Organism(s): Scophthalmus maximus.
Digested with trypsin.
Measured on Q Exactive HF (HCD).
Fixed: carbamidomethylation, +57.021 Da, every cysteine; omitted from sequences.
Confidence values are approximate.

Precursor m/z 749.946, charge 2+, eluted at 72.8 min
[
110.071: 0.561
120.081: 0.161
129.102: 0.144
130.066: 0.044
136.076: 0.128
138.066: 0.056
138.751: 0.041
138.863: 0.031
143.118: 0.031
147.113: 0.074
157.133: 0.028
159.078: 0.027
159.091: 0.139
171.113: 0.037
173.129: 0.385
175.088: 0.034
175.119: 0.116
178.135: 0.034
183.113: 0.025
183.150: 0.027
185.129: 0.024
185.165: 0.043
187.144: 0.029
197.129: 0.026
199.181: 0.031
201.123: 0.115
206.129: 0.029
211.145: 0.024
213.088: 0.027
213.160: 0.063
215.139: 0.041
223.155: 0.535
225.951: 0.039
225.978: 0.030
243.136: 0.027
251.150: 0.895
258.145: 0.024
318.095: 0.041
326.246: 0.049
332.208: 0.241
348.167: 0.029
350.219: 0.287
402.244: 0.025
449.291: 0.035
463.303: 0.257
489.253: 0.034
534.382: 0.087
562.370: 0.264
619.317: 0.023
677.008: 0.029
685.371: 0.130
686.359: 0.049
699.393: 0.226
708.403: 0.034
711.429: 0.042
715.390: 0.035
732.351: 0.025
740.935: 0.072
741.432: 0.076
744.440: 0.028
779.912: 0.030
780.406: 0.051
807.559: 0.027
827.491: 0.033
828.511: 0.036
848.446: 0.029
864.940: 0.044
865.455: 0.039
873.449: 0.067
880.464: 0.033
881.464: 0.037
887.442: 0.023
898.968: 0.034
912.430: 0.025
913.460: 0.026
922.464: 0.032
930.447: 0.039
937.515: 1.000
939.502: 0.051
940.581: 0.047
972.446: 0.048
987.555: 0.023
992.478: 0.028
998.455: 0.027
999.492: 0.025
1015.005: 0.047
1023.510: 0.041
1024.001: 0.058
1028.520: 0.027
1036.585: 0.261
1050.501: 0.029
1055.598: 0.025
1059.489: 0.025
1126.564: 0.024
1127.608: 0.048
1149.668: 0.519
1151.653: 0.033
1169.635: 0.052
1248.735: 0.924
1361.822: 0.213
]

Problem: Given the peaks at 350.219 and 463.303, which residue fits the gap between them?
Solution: The spacing of 113.084 matches leucine or isoleucine (L/I), whose residue mass is 113.084.

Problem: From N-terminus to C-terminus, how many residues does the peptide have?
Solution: Residue count: 12.

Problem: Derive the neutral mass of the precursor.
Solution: Applying (m/z − 1.00728) × 2 yields 1497.877 Da.

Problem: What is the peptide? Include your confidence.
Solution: HLVLVPELIFYR
Confidence in the match: 99%
Other contenders: none

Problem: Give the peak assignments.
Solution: 175.12 = y(1), 937.52 = y(7), 1036.59 = y(8), 1149.67 = y(9), 1248.74 = y(10), 1361.82 = y(11), 251.15 = b(2), 350.22 = b(3), 463.30 = b(4), 562.37 = b(5), 332.21 = b(3)-H2O, 223.16 = a(2), 740.94 = precursor-H2O++, 741.43 = precursor-NH3++, 185.17 = internal-LV-CO, 197.13 = internal-VP, 213.16 = internal-LV, 215.14 = internal-EL-CO, 243.14 = internal-EL, 326.25 = internal-LVL, 110.07 = Imm-H, 120.08 = Imm-F, 136.08 = Imm-Y

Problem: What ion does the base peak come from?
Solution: m/z 937.515 represents y(7), namely the last 7 residues (PELIFYR), charge 1+.

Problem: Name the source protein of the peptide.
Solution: Derlin (DERL1, A0A8D3A3Q9), residues 38 to 49; the same sequence is also encoded elsewhere (other genes: 1).

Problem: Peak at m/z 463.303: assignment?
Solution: The peak at m/z 463.303 comes from b(4), that is, the first 4 residues (HLVL), charge 1+.